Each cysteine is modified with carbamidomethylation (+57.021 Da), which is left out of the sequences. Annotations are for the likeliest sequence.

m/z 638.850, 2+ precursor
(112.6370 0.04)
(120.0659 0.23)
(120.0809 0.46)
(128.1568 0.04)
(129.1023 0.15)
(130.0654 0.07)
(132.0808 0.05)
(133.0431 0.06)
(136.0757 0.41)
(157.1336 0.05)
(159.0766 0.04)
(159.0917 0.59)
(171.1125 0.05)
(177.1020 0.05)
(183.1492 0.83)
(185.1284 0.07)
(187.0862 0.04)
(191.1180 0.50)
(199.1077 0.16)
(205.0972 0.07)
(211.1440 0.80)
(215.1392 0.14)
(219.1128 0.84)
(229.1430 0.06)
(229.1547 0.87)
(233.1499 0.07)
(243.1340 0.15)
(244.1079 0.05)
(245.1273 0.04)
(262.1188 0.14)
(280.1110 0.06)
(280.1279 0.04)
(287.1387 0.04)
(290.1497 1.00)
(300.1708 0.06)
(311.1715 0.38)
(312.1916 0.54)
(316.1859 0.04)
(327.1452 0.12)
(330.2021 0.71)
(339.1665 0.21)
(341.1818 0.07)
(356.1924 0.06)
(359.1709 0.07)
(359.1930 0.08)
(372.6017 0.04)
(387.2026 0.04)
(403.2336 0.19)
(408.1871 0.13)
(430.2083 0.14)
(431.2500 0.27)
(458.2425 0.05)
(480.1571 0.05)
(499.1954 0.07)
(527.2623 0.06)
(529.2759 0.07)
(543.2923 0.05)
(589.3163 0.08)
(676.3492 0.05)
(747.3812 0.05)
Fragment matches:
y1 120.0659
y2 233.1499
y3 330.2021
y4 431.2500
b2 219.1128
b3 290.1497
b4 403.2336
b5 589.3163
b6 676.3492
b7 747.3812
y2-H2O 215.1392
y3-H2O 312.1916
a2 191.1180
internal AL-CO 157.1336
internal SA 159.0766
internal AV 171.1125
internal PL-CO 183.1492
internal AL 185.1284
internal TP 199.1077
internal PL 211.1440
internal LW 300.1708
internal SAVT 359.1930
internal LWS 387.2026
internal ALWS 458.2425
F immonium 120.0809
W immonium 159.0917
Top candidate: AFALWSAVTPLT (99%)
Elemental formula: C62H93N13O16; Cleavages seen: 10 of 11; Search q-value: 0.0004; From protein: Matrix metalloproteinase-9 (MMP9, P14780); Location: 144-155; Organism: Homo sapiens; Observed mass: 1275.685 Da; Peptide ends: one end was not made by the enzyme

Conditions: Organism: Homo sapiens. Experimental condition: material: sputum. Protein cleavage by trypsin. The mass spectrometer used for acquisition was Q Exactive HF.